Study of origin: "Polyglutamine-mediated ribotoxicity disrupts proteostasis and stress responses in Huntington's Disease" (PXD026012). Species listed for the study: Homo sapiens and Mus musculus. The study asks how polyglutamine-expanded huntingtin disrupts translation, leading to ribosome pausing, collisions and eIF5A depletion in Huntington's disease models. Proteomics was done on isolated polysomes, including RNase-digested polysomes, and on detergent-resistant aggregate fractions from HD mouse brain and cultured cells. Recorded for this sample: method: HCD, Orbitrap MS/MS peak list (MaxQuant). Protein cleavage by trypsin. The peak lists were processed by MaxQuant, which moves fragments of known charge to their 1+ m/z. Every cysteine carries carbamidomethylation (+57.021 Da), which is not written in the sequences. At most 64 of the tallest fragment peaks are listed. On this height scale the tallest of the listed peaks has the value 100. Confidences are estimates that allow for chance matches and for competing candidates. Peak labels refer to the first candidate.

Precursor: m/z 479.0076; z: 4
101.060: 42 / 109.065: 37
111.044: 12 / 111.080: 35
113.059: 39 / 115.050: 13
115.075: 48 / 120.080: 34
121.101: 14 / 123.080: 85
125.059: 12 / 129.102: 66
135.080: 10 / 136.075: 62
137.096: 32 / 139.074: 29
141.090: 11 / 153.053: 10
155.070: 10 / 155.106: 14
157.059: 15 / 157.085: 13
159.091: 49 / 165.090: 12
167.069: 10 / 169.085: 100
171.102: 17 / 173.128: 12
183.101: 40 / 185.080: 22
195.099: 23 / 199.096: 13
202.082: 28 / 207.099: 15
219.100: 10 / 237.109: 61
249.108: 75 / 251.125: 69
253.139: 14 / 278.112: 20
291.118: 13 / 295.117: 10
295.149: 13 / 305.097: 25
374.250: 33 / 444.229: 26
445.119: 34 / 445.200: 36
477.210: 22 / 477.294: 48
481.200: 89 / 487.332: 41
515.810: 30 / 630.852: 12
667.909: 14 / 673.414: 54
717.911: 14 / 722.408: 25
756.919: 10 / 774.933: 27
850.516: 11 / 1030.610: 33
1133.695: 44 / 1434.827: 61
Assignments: imm(F) (120.080), y1-H2O (129.102), imm(Y) (136.075), imm(W) (159.091), b2 (202.082), y3 (374.250), y4 (487.332), y8++ (515.810), y5 (673.414), y11++ (717.911), y12++ (774.933), y8 (1030.610), y11 (1434.827)
Assignment: SNYNFEKPFLWLARK, 0.99
PTMs: none
Elemental formula: C92H133N23O22
Precursor error: +0.9 ppm
Explained intensity: 27%
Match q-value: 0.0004
From protein: GTP-binding nuclear protein Ran (RAN, P62826)
Residues the ladder does not order: S1-N2, F5-K7, P8-L10, A13-K15